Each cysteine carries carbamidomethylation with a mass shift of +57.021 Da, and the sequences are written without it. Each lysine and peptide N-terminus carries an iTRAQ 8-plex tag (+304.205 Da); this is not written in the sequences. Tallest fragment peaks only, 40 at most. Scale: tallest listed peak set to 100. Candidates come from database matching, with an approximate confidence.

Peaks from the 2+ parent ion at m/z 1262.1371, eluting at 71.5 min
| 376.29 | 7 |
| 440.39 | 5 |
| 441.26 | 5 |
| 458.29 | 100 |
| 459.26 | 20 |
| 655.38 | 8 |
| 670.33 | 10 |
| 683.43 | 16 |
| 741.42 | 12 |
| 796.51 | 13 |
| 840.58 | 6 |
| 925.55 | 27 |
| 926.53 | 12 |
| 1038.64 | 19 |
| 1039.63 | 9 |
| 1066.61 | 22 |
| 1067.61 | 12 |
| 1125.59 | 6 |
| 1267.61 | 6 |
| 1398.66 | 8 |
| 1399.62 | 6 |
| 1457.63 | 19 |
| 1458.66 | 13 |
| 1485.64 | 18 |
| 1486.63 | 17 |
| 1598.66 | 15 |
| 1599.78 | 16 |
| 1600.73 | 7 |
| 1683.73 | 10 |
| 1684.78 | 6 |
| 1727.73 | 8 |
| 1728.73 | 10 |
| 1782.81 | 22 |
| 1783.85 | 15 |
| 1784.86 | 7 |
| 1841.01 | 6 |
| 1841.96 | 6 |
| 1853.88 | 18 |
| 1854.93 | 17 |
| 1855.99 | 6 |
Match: ASGYLELSNW(diox)PEVAPDPSVR (confidence 0.90)
PTMs: dioxidation on W10; Molecular formula: C105[13C]7H171N28[15N]O37; Calculated monoisotopic mass: 2522.2596 Da; Share of listed intensity explained: 96%; Cleavages seen: 11 of 19; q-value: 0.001; Residues whose order the peaks leave open: S2-Y4, N9-W10, P11-E12, P15-D16, P17-R20
Labelled peaks: b1 at 376.29, y4-H2O at 440.39, y4 at 458.29, y4 isotope at 459.26, a4 at 655.38, y6 at 670.33, b4 at 683.43, y7 at 741.42, b5 at 796.51, y8 at 840.58, b6 at 925.55, b6 isotope at 926.53, b7 at 1038.64, b7 isotope at 1039.63, y10 at 1066.61, y10 isotope at 1067.61, b8 at 1125.59, y11-NH3 at 1267.61, y12 at 1398.66, y12 isotope at 1399.62, b10 at 1457.63, b10 isotope at 1458.66, y13 at 1485.64, y13 isotope at 1486.63, y14 at 1598.66, y14 isotope at 1599.78, b12 at 1683.73, b12 isotope at 1684.78, y15 at 1727.73, y15 isotope at 1728.73, b13 at 1782.81, b13 isotope at 1783.85, y16 at 1841.01, y16 isotope at 1841.96, b14 at 1853.88, b14 isotope at 1854.93

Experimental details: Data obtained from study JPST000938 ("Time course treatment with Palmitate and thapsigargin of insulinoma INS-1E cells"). The sample material stems from Rattus rattus. Experimental condition: material: INS-1E insulinoma cells; strain: INS-1E. Peptides were generated by digestion with trypsin. The instrument was LTQ Orbitrap Velos, and the fragmentation method was CID. The fragment scans are low resolution (about ±0.5 m/z).